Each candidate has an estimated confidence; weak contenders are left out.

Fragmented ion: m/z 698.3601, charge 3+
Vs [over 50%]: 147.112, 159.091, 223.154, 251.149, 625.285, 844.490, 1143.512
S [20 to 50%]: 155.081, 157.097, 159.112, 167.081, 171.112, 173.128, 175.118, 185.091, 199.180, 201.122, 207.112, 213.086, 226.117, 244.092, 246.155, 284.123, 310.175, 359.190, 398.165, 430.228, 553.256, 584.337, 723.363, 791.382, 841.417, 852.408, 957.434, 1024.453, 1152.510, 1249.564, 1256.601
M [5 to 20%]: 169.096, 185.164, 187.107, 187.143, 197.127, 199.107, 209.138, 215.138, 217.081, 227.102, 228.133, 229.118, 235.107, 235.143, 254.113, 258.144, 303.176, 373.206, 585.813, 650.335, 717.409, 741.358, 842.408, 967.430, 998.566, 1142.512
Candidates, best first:
#1 KLENVIFPGAGDEGINEYK [strong, 90%]
Modifications: none | Precursor error: +5.1 ppm | Intensity explained: 29% | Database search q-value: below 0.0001 | Source protein: Dedicator of cytokinesis 1 (DOCK1, A0A671YNW3) | Position in protein: 471-489 | Protein's organism: Sparus aurata | Measured neutral mass: 2092.058 Da
Ion assignments: y1 = 147.112; y2 = 310.175; y4 = 553.256; y6 = 723.363; y7 = 852.408; y8 = 967.430; y9 = 1024.453; y11 = 1152.510; y12 = 1249.564; y12++ = 625.285; b5 = 584.337; b7 = 844.490; b9 = 998.566; internal-PGA = 226.117; internal-AGD = 244.092; internal-PGAGD = 398.165

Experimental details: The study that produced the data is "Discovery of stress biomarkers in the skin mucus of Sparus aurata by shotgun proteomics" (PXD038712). The material is from Sparus aurata. Sample details: material: skin mucus; treatment: hypoxia. The peptides result from digestion with trypsin. Tandem mass spectra were obtained on Q Exactive.